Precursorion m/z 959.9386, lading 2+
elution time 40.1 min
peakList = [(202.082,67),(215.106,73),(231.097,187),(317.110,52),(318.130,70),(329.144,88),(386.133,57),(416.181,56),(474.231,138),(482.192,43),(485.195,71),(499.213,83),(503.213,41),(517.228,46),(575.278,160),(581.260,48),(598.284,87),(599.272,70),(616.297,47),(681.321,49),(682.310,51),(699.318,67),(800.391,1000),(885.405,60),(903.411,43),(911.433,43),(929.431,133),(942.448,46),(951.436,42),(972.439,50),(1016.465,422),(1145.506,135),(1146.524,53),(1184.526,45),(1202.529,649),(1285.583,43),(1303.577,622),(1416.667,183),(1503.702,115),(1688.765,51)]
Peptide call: VDNSSLTGESEPQTRSPD, probability 0.99
Theoretical neutral mass: 1917.8552 Da; Intensity explained: 90%; Peptide ends: one end was not made by the enzyme
Fragment annotation: y2 231.097, y3 318.130, y4 474.231, y5 575.278, y7 800.391, y8 929.431, y9 1016.465, y10 1145.506, y11 1202.529, y12 1303.577, y13 1416.667, y14 1503.702, b2 215.106, b3 329.144, b4 416.181, b5 503.213, b6 616.297, b9 903.411, b16 1688.765, y8-H2O 911.433, y11-H2O 1184.526, y12-H2O 1285.583, b5-H2O 485.195, b6-H2O 598.284, b6-NH3 599.272, b9-H2O 885.405, b10-H2O 972.439, precursor-NH3 2+ 951.436, NS internal 202.082, DNS internal 317.110

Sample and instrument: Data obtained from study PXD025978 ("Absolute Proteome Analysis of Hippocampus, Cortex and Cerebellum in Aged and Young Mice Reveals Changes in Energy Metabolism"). The material is from Mus musculus. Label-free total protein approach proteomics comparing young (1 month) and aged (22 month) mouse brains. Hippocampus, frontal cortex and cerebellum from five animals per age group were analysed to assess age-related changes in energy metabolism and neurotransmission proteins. Conditions of this sample: strain: C57BL/10J; extract: SDS lysate, MED FASP LysC and trypsin digest. Proteolysis was carried out with trypsin. For these measurements the instrument was Q Exactive HF and fragmentation was done by HCD.